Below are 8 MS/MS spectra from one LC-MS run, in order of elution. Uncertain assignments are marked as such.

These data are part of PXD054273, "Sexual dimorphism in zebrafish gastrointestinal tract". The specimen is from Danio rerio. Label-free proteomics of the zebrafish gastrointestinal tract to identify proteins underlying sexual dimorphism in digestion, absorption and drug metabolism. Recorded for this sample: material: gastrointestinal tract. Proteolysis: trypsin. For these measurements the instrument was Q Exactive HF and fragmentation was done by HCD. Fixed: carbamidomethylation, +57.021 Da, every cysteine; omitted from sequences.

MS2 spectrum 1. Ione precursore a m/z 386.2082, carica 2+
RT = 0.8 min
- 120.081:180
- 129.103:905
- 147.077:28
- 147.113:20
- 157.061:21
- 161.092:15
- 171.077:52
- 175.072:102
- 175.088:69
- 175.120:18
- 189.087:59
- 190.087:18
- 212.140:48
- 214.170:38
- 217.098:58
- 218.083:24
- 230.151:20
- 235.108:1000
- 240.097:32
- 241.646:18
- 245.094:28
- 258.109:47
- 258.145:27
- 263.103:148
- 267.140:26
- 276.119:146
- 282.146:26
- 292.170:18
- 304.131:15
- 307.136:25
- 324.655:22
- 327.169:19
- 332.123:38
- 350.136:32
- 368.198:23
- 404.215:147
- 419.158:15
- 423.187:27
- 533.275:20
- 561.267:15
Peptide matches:
1. TSTLGHR (prob. 0.15)
2. TSTHVAR (prob. 0.15)
Peak identities for the first candidate: 175.120 = y1, 241.646 = y4²⁺, 292.170 = y5²⁺, 189.087 = b2, 327.169 = y6-NH3²⁺, 171.077 = b2-H2O, 161.092 = a2

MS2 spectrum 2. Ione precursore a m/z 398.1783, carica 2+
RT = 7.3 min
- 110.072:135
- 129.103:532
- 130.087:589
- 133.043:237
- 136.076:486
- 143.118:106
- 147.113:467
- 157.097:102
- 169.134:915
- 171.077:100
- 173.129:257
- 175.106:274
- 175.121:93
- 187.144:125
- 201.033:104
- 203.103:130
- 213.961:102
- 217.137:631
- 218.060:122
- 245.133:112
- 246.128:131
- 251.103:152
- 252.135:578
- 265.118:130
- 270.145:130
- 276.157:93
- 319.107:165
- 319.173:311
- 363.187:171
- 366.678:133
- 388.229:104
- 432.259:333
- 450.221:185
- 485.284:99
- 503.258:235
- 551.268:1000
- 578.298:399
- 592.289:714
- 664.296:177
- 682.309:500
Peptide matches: not identified

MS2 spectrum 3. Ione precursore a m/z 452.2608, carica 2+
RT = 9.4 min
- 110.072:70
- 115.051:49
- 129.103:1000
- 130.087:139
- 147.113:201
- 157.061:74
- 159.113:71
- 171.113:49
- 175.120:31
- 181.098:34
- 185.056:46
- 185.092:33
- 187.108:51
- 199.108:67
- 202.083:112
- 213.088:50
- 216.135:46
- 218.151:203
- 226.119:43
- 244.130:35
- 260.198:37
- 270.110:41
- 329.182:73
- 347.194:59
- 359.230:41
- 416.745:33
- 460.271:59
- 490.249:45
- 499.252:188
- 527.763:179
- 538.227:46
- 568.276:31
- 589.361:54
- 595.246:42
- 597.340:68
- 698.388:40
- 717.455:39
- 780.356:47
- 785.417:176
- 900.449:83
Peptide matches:
1. ADKESILK (prob. 0.90)
Theoretical neutral mass: 902.5073 Da
Explained intensity: 41%
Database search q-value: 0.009
Taxon: Danio rerio
Order taken from the database: E4-I6
Peak identities: 147.113 = y1, 260.198 = y2, 589.361 = y5, 717.455 = y6, 359.230 = y6²⁺, 416.745 = y7²⁺, 129.103 = y1-H2O, 130.087 = y1-NH3

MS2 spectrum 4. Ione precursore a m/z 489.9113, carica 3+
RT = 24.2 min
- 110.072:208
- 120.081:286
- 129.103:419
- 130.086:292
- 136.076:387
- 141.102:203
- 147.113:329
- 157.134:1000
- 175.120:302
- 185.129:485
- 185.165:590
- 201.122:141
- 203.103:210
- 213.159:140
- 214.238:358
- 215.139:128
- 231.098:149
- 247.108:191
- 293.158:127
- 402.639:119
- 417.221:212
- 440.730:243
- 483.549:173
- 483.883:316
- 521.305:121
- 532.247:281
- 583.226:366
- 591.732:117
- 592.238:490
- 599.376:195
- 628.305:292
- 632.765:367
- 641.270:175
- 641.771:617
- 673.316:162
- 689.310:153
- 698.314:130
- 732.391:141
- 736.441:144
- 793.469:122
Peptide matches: no peptide assigned

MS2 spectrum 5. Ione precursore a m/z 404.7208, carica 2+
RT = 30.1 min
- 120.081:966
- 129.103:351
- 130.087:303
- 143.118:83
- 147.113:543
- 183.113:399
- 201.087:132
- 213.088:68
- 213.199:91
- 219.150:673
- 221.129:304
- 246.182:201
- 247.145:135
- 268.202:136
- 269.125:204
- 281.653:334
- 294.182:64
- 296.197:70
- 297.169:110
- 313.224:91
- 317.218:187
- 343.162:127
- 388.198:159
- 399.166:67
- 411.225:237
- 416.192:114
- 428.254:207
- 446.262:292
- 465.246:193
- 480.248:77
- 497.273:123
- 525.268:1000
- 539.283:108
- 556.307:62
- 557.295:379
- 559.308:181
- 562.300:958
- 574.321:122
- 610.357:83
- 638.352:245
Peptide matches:
1. VFPGNFK (prob. 0.60)
Peak identities: 147.113 = y1, 294.182 = y2, 465.246 = y4, 562.300 = y5, 281.653 = y5²⁺, 247.145 = b2, 129.103 = y1-H2O, 130.087 = y1-NH3, 219.150 = a2, 269.125 = int. PGN, 416.192 = int. FPGN, 120.081 = Imm-F

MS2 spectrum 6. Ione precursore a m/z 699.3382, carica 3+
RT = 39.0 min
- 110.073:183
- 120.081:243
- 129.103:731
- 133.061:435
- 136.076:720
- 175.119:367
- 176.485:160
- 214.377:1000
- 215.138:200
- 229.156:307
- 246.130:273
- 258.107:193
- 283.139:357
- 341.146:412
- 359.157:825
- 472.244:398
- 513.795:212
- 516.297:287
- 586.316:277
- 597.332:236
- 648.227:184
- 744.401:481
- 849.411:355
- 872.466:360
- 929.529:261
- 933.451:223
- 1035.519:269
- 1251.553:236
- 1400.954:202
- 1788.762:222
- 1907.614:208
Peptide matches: unidentified

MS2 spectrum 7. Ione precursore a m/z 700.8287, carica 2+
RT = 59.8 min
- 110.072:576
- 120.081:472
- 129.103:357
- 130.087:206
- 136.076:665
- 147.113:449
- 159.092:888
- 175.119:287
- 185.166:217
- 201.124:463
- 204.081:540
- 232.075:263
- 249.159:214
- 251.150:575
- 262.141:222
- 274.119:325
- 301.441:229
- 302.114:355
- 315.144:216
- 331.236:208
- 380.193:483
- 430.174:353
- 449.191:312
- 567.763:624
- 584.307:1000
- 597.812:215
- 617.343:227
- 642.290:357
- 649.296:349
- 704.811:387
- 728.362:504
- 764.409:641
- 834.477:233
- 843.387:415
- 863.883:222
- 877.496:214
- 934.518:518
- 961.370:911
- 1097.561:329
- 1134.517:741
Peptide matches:
1. CADGYFGDALIAK (prob. 0.80)
Peak identities: 147.113 = y1, 331.236 = y3, 834.477 = y8, 232.075 = b2, 129.103 = y1-H2O, 130.087 = y1-NH3, 201.124 = y2-NH3, 204.081 = a2, 120.081 = Imm-F, 136.076 = Imm-Y

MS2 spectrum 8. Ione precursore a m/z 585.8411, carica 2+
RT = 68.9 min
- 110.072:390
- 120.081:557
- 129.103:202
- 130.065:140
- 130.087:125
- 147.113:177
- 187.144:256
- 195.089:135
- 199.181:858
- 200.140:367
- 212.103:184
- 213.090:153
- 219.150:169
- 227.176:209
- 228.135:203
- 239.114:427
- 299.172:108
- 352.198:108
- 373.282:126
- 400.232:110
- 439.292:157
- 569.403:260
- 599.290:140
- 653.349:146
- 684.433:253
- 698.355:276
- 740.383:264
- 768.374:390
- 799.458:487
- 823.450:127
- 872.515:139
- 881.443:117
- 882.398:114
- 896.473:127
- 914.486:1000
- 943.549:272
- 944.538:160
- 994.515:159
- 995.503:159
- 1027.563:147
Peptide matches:
1. NLALEQLIEK (prob. 0.50)
Peak identities: 147.113 = y1, 872.515 = y7, 943.549 = y8, 228.135 = b2, 299.172 = b3, 129.103 = y1-H2O, 130.087 = y1-NH3, 200.140 = a2